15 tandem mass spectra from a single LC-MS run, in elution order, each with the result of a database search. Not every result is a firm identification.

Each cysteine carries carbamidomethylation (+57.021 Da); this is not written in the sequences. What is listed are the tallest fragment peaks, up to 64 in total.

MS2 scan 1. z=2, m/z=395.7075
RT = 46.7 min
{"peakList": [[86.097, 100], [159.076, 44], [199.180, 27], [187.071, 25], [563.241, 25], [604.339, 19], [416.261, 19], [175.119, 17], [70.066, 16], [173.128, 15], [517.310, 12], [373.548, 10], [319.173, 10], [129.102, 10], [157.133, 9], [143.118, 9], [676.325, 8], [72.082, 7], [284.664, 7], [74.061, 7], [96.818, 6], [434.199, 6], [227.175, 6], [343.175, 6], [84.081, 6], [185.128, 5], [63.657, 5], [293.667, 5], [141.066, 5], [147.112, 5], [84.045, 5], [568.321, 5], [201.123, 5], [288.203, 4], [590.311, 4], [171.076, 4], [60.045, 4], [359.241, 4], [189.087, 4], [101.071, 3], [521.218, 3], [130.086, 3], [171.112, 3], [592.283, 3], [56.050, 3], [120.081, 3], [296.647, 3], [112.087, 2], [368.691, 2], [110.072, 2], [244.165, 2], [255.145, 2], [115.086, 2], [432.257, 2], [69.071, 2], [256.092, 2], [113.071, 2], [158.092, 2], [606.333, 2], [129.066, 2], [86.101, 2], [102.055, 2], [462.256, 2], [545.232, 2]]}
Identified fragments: 175.119 -> y1+ | 288.203 -> y2+ | 416.261 -> y3+ | 517.310 -> y4+ | 158.092 -> y1-NH3+ | 256.092 -> b3-H2O+ | 60.045 -> a1+ | 74.061 -> imm(T) | 84.045 -> imm(E-H2O) | 86.097 -> imm(L/I) | 101.071 -> imm(Q) | 102.055 -> imm(E) | 112.087 -> imm(R-NH3)
Best candidate: SGETQLR - 0.70; alternatively ILEDSGR selected as M+1 - 0.15

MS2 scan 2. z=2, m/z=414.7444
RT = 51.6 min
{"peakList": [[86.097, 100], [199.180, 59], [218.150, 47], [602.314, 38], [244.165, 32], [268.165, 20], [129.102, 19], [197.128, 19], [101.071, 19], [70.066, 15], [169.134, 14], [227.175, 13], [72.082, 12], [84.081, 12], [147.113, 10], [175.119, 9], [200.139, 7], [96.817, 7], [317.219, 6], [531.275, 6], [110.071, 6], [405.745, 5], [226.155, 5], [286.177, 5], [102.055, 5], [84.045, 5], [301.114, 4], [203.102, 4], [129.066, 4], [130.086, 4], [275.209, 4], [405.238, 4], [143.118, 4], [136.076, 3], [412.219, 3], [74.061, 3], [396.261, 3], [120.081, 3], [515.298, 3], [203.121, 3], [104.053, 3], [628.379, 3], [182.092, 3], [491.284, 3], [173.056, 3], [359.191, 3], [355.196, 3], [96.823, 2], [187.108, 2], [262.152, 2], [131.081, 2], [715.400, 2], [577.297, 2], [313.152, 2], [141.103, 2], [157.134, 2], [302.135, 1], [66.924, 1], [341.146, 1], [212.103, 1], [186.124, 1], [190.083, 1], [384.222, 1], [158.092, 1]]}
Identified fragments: 147.113 -> y1+ | 244.165 -> y2+ | 531.275 -> y5+ | 602.314 -> y6+ | 715.400 -> y7+ | 227.175 -> b2+ | 129.102 -> y1-H2O+ | 130.086 -> y1-NH3+ | 226.155 -> y2-H2O+ | 355.196 -> y3-H2O+ | 199.180 -> a2+ | 101.071 -> internal AG-CO | 129.066 -> internal AG | 70.066 -> imm(P) | 74.061 -> imm(T) | 84.045 -> imm(E-H2O) | 84.081 -> imm(K-NH3) | 86.097 -> imm(L/I) | 102.055 -> imm(E)
Best candidate: LIAGTEPK - 0.85

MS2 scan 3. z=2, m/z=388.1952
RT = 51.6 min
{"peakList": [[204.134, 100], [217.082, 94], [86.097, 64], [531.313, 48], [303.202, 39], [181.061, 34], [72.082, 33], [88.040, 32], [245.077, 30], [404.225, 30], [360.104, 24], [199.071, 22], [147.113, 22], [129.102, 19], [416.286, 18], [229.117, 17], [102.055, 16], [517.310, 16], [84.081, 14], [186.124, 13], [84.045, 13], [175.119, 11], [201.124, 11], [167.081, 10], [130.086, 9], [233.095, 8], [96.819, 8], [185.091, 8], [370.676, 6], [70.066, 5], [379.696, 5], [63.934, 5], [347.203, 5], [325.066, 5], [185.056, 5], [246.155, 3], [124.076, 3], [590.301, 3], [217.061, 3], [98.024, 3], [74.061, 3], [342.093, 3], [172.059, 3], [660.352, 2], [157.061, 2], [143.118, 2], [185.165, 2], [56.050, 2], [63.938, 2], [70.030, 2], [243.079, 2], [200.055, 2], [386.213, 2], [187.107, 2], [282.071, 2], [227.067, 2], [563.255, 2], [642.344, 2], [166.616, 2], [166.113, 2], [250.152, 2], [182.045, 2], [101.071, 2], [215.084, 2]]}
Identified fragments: none made
Best candidate: no confident match

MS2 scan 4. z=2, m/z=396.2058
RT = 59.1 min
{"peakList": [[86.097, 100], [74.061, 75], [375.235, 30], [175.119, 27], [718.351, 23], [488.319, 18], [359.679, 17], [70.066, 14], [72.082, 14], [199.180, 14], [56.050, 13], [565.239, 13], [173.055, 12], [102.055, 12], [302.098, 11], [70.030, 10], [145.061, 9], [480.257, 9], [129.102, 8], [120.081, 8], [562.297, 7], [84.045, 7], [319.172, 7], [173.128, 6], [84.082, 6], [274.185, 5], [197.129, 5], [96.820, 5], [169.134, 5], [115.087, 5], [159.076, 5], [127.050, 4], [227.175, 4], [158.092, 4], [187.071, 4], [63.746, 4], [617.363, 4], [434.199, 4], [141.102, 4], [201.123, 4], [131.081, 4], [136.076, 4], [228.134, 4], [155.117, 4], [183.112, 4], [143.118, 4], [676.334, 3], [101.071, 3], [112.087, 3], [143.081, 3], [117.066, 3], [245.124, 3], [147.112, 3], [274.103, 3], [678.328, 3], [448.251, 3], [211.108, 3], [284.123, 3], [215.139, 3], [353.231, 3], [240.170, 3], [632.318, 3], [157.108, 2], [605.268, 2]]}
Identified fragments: 175.119 -> y1+ | 319.172 -> y3+ | 434.199 -> y4+ | 565.239 -> y5+ | 678.328 -> y6+ | 227.175 -> b2+ | 157.108 -> y1-H2O+ | 158.092 -> y1-NH3+ | 245.124 -> y2-NH3+ | 199.180 -> a2+ | 86.097 -> imm(L/I) | 112.087 -> imm(R-NH3)
Best candidate: ILMDGSR - 0.85

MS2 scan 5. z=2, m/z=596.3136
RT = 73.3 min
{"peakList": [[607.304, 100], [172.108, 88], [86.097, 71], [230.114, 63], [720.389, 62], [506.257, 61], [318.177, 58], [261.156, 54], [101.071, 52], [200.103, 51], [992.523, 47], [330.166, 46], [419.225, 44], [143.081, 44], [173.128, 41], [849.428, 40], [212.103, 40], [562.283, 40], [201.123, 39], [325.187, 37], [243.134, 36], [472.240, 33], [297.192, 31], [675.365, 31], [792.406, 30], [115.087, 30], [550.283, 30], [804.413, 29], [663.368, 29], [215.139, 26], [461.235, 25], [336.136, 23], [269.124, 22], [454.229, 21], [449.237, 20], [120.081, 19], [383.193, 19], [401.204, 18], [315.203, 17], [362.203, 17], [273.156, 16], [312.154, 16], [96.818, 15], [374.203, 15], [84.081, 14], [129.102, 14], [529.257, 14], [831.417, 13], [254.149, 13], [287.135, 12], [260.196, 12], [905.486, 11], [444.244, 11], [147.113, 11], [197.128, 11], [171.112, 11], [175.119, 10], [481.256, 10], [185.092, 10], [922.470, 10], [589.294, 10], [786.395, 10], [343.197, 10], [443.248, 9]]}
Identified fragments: 147.113 -> y1+ | 318.177 -> y3+ | 419.225 -> y4+ | 607.304 -> y6+ | 215.139 -> b2+ | 129.102 -> y1-H2O+ | 589.294 -> y6-H2O+ | 197.128 -> b2-H2O+ | 84.081 -> imm(K-NH3) | 86.097 -> imm(L/I)
Best candidate: TLPTATSTTNGK - 0.75

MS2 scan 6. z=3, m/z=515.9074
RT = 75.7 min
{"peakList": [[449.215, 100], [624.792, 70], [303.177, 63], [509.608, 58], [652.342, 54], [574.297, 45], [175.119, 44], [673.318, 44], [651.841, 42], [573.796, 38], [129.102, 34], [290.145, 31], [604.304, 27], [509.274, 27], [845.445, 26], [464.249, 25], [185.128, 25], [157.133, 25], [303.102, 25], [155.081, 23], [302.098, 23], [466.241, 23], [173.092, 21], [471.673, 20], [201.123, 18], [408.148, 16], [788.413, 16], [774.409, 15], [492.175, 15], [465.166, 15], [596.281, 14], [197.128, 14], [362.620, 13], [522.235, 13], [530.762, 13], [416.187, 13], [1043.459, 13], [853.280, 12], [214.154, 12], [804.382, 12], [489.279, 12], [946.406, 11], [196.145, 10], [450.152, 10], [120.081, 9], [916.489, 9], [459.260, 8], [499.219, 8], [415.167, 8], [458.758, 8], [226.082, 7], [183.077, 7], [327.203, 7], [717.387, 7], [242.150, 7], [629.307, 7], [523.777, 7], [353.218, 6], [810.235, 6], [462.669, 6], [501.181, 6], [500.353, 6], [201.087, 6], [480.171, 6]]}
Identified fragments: 175.119 -> y1+ | 303.177 -> y2+ | 466.241 -> y7++ | 530.762 -> y8++ | 596.281 -> y9++ | 624.792 -> y10++ | 673.318 -> y11++ | 449.215 -> y11+++ | 201.087 -> b2+ | 183.077 -> b2-H2O+ | 173.092 -> a2+ | 415.167 -> internal PGME | 629.307 -> internal PYRPD
Best candidate: EAPGMEPYRPDQR - 0.95

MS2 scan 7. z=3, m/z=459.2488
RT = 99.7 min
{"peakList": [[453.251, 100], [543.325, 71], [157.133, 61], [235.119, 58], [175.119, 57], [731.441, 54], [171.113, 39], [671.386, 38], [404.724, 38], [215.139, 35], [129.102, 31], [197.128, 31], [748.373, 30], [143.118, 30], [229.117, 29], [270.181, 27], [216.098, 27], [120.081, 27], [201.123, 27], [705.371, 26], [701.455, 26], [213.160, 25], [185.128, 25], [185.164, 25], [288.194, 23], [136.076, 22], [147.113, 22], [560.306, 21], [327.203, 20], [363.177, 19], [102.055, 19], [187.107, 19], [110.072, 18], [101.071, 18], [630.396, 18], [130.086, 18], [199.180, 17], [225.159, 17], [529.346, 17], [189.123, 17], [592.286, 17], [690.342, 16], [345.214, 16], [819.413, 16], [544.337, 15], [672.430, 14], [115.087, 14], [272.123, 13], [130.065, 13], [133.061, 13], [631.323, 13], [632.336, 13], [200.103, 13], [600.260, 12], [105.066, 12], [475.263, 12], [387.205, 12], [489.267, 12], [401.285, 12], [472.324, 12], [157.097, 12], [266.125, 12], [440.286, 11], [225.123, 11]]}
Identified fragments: 175.119 -> y1+ | 543.325 -> y5+ | 671.386 -> y6+ | 404.724 -> y7++ | 453.251 -> y8++ | 225.123 -> b2-H2O+ | 102.055 -> a1+ | 215.139 -> a2+ | 363.177 -> internal PHQ | 101.071 -> imm(Q) | 110.072 -> imm(H)
Best candidate: ELLDPHQPSALR - 0.90

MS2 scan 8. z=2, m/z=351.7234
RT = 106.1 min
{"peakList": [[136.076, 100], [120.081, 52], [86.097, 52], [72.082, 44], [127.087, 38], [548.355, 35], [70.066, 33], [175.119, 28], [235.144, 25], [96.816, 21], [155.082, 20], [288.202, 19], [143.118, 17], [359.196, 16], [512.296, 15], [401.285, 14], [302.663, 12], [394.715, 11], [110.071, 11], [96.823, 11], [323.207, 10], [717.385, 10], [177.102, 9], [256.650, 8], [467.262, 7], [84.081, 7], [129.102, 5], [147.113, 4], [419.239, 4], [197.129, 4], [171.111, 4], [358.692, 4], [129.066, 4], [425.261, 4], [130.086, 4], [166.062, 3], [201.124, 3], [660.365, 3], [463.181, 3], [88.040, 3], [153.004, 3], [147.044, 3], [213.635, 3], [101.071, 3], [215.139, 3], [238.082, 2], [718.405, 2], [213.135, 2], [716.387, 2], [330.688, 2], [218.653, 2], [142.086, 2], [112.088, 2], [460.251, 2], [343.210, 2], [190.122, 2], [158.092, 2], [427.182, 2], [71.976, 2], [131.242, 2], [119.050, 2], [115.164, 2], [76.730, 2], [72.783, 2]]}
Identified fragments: none made
Best candidate: unidentified

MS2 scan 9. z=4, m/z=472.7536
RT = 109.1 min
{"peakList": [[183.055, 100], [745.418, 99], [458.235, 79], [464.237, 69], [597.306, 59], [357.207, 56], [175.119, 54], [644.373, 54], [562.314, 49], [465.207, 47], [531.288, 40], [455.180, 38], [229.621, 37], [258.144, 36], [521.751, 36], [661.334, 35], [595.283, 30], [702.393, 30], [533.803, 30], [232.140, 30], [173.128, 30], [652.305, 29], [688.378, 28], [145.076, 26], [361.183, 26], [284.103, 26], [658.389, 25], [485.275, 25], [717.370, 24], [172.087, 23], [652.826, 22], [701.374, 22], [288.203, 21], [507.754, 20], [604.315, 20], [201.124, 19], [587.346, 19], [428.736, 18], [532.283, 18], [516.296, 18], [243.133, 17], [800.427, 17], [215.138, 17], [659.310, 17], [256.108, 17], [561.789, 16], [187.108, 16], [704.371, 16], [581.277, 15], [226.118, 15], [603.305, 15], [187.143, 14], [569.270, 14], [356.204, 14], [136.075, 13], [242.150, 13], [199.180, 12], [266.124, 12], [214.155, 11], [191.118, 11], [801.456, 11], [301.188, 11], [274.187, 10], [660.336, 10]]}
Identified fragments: none made
Best candidate: unidentified

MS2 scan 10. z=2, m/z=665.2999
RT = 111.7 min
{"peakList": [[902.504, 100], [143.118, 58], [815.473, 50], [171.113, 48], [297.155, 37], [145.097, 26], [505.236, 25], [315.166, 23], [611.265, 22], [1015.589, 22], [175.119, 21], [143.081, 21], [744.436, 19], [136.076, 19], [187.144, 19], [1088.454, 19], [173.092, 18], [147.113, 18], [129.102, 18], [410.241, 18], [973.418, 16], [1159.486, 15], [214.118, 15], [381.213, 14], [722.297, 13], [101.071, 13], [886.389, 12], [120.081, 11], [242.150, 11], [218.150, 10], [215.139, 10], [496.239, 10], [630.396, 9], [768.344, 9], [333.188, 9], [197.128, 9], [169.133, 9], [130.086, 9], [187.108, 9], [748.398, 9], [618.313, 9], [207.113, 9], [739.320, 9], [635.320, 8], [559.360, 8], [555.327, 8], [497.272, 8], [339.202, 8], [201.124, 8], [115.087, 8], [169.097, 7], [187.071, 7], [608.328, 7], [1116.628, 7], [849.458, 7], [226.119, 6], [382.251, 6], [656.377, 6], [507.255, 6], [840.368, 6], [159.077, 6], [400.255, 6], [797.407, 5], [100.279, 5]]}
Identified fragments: none made
Best candidate: unidentified
Some peaks fit a peptide that may have been co-isolated: AAATISANASAIIR, charge 2, m/z 665.38; its peaks: 143.081 -> b2+ | 175.119 -> y1+ | 214.118 -> b3+ | 315.166 -> b4+ | 559.360 -> y5+ | 630.396 -> y6+ | 744.436 -> y7+ | 815.473 -> y8+ | 902.504 -> y9+ | 1015.589 -> y10+

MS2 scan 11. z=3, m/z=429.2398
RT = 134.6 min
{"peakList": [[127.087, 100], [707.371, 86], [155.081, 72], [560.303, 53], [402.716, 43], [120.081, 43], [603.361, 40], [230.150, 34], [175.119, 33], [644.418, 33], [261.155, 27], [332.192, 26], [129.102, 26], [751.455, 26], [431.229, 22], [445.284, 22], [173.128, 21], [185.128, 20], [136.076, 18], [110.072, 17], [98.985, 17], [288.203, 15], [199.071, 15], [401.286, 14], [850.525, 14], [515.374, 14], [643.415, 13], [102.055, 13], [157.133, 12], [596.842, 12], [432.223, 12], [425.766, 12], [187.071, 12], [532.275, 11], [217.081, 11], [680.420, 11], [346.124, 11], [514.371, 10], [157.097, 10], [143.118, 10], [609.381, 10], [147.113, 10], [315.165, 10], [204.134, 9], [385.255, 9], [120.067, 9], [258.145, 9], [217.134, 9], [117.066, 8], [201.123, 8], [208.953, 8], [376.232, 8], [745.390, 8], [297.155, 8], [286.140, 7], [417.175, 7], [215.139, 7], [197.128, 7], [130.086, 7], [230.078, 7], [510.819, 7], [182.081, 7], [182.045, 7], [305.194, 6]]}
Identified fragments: none made
Best candidate: no reliable match

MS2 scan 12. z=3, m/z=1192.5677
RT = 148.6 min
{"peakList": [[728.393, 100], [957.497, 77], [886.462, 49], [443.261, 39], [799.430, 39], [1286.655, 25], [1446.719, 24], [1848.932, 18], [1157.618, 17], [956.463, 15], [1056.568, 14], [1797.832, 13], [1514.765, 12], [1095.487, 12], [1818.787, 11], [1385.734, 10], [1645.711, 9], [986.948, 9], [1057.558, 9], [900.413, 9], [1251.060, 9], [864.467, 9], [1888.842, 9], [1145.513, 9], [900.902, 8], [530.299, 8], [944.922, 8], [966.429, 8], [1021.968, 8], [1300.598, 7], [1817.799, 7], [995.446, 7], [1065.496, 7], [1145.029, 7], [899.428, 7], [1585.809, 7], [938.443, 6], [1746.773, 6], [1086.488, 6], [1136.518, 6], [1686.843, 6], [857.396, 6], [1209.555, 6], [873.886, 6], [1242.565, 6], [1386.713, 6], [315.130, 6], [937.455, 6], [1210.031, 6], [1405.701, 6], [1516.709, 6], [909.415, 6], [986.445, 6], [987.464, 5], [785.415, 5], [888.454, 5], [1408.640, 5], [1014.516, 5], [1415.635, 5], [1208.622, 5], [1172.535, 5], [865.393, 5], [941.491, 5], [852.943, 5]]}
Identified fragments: none made
Best candidate: none found

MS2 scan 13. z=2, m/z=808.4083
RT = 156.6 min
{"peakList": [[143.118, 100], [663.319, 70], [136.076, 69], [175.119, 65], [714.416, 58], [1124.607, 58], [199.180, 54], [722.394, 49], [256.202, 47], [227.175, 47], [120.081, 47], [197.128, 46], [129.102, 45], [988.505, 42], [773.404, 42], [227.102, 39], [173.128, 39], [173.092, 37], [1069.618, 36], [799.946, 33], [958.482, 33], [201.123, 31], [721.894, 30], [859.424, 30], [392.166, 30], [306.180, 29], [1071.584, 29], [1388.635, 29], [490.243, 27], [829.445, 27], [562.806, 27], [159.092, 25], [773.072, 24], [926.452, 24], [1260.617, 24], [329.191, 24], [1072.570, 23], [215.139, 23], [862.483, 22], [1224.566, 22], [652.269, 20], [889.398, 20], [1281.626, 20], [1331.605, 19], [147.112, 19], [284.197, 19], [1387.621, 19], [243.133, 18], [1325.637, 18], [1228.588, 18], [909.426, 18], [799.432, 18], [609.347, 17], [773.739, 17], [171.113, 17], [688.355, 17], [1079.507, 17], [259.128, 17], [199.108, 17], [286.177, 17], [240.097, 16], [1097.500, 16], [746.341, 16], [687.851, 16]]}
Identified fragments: none made
Best candidate: unknown

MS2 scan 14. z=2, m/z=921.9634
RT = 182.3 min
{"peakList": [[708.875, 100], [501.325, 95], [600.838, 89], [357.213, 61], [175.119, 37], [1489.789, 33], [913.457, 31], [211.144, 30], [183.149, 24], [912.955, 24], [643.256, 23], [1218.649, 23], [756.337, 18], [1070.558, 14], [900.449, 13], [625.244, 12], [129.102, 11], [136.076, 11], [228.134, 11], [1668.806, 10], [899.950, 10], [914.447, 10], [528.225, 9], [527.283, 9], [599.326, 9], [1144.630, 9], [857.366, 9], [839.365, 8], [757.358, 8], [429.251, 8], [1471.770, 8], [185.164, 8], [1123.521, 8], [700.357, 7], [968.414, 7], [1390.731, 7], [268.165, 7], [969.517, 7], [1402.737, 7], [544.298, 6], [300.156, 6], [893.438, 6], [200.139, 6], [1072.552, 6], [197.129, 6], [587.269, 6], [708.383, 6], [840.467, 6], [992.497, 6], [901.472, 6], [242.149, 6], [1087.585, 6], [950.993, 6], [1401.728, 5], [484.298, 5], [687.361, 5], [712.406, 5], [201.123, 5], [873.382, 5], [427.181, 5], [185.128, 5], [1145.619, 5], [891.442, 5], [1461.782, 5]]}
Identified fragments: none made
Best candidate: not identified

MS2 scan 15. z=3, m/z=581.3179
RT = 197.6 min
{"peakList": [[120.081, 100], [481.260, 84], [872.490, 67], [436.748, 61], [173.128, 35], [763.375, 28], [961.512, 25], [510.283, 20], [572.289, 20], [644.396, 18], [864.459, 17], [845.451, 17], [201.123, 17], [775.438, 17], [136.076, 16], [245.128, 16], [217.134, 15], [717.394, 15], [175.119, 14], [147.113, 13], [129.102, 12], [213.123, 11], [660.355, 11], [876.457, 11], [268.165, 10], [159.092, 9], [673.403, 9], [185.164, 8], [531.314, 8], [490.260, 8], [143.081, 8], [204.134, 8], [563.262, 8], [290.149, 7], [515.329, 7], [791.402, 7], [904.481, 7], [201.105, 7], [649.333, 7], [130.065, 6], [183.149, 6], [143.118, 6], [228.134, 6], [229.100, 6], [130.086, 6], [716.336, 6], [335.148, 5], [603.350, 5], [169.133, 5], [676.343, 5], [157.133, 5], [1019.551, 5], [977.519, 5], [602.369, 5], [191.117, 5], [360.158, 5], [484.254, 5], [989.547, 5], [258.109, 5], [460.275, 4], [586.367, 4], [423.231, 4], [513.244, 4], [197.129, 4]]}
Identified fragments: none made
Best candidate: unassigned
Some peaks fit a peptide that may have been co-isolated: ATLLSLLDCR, charge 2, m/z 581.32; its peaks: 175.119 -> y1+ | 335.148 -> y2+ | 563.262 -> y4+ | 676.343 -> y5+ | 763.375 -> y6+ | 876.457 -> y7+ | 989.547 -> y8+

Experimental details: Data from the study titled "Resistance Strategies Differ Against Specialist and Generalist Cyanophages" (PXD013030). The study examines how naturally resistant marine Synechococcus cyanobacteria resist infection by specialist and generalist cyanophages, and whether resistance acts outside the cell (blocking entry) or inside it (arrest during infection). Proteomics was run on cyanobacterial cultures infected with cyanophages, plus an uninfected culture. Recorded for this sample: organism: Synechococcus; treatment: uninfected. Proteolysis: trypsin. Peptides were fragmented with HCD and the spectra were recorded on Q Exactive.